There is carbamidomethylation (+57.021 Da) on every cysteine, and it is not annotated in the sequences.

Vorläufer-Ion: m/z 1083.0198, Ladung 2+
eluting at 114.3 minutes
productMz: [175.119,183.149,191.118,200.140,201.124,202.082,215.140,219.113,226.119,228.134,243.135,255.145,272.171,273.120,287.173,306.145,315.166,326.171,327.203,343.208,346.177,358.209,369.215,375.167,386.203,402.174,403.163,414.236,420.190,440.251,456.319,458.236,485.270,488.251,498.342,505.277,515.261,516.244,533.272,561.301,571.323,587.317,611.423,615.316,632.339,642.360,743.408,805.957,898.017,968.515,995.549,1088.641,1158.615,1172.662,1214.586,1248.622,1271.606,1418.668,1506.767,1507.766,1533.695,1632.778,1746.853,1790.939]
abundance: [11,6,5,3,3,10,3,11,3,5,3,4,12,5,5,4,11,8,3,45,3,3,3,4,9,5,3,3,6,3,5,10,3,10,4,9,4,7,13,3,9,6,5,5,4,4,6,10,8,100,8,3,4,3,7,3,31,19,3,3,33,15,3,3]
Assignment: FASNLVDFGMDPQTAIDAPR
Estimated probability: 99%
Mods: none
Share of listed intensity explained: 76%
Bonds covered: 16 of 19
Protein match: Gamma-glutamyltranspeptidase, putative (SPO3411, Q5LN01)
Position in protein: 441-460
Order taken from the database: F1-A2, M10-D11, P12-Q13
Peak labels: 175.119 is y1, 272.171 is y2, 343.208 is y3, 458.236 is y4, 571.323 is y5, 642.360 is y6, 743.408 is y7, 968.515 is y9, 1214.586 is y11, 1271.606 is y12, 1418.668 is y13, 1533.695 is y14, 1632.778 is y15, 219.113 is b2, 306.145 is b3, 420.190 is b4, 533.272 is b5, 632.339 is b6, 255.145 is y2-NH3, 402.174 is b4-H2O, 403.163 is b4-NH3, 515.261 is b5-H2O, 516.244 is b5-NH3, 615.316 is b6-NH3, 191.118 is a2, 505.277 is a5, 200.140 is internal NL-CO, 202.082 is internal SN, 226.119 is internal PQ, 228.134 is internal NL, 273.120 is internal ASN, 315.166 is internal SNL, 327.203 is internal NLV, 386.203 is internal ASNL, 414.236 is internal SNLV

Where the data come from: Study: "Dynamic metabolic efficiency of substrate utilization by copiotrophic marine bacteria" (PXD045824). Organisms in this study: Alteromonas macleodii and Ruegeria pomeroyi DSS-3. Sample details: strain: DSS-3; material: cells; medium: acetate. The proteins were cleaved with trypsin. Instrument used: Orbitrap Fusion.